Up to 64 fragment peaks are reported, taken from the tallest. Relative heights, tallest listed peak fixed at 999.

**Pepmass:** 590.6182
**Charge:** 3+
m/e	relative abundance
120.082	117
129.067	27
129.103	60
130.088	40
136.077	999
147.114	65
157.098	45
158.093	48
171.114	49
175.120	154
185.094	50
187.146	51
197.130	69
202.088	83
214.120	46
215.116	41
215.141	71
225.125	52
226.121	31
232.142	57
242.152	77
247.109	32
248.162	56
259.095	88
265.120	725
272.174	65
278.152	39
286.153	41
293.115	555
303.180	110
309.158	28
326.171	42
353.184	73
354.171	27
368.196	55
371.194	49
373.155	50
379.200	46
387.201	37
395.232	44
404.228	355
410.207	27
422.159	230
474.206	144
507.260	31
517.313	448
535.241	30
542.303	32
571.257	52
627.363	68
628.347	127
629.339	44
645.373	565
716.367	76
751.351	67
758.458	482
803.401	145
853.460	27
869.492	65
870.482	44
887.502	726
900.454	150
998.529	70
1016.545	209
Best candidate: TPQM(+15.99)PPTTPSSSFFTK
Assignment confidence: 90%
Runners-up: none close
Modified residues: oxidation on M4; Formula: C79H120N18O26S; Calculated monoisotopic mass: 1768.8342 Da; Precursor error: -0.8 ppm; Share of listed intensity explained: 14%; Order not shown by the fragments: T1-M4, P6-T8
Peak annotations: {"y1": 147.11, "y2": 248.16, "y3": 395.23, "y4": 542.30, "y5": 629.34, "y6": 716.37, "y7": 803.40, "y8": 900.45, "b4": 474.21, "b5": 571.26, "y1-H2O": 129.10, "y1-NH3": 130.09, "b3-H2O": 309.16, "b4-CH4SO": 410.21, "b5-CH4SO": 507.26, "b7-H2O": 751.35, "a2": 171.11, "immonium F": 120.08}

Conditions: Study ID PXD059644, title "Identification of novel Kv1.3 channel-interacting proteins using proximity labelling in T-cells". Material from Homo sapiens was analysed. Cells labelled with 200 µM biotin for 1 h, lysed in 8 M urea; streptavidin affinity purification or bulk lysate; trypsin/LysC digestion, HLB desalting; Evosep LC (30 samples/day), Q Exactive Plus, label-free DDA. Sample details: strain: Jurkat clone E6-1; material: cells; medium: RPMI-1640 with 10% FBS. Proteolysis was carried out with trypsin. These are deconvoluted peaks, so an ion of higher charge, the precursor included, can appear at its 1+ m/z.